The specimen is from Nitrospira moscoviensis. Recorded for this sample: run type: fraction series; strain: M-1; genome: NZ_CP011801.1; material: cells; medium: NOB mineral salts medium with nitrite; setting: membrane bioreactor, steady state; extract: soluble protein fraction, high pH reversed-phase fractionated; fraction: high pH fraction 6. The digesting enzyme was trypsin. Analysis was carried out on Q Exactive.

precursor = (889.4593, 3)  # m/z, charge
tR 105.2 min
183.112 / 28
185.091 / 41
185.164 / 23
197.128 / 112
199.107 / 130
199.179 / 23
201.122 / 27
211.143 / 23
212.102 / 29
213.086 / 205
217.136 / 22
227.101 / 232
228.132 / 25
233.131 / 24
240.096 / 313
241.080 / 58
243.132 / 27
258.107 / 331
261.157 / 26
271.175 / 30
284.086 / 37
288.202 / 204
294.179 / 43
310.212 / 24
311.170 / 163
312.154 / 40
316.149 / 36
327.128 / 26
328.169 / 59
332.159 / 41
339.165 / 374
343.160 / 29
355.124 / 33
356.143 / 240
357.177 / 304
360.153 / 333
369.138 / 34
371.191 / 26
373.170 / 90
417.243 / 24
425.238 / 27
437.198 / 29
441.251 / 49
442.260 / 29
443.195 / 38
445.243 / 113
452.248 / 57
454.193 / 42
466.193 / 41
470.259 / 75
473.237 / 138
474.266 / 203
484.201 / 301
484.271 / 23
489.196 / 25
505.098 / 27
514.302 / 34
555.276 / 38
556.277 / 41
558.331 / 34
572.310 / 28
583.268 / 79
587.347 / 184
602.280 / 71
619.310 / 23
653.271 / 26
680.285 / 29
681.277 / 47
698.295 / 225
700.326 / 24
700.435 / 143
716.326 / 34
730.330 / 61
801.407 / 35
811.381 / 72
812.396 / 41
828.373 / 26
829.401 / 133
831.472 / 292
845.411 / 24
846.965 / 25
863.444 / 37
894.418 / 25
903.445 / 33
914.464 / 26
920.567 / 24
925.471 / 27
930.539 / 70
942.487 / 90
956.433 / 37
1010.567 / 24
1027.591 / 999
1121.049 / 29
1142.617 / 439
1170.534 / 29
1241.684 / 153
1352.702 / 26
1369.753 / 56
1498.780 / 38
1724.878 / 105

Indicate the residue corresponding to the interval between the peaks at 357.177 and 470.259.
The residue mass of leucine or isoleucine (L/I) is 113.084, which matches the gap of 113.082.

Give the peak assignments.
- 288.202: y2 +LR
- 417.243: y3 +E
- 474.266: y4 +G
- 587.347: y5 +L
- 294.179: y5(2+)
- 700.435: y6 +L
- 831.472: y7 +M
- 930.539: y8 +V
- 1027.591: y9 +P
- 514.302: y9(2+)
- 1142.617: y10 +D
- 1241.684: y11 +V
- 1369.753: y12 +Q
- 1498.780: y13 +E
- 1724.878: y15 +PE
- 258.107: b2 +EQ
- 357.177: b3 +V
- 470.259: b4 +L
- 829.401: b7 +PDF
- 942.487: b8 +L
- 271.175: y2-17
- 1010.567: y9-17
- 240.096: b2-18
- 241.080: b2-17
- 339.165: b3-18
- 452.248: b4-18
- 442.260: a4
- 801.407: a7
- 185.091: int PD-28
- 197.128: int PV
- 199.107: int PE-28
- 211.143: int LP
- 213.086: int PD
- 227.101: int PE
- 228.132: int QV
- 243.132: int EL
- 261.157: int FL
- 310.212: int VLP
- 312.154: int VDP
- 328.169: int PVM
- 343.160: int QVD
- 356.143: int PEE
- 360.153: int PDF
- 425.238: int VLPD
- 441.251: int PVML
- 443.195: int DPVM
- 473.237: int LPDF
- 484.201: int PEEQ
- 583.268: int PEEQV
- 698.295: int PEEQVD

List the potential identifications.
{"EQVLPDFLPEEQVDPVMLLGELR": "almost certain, 99%"}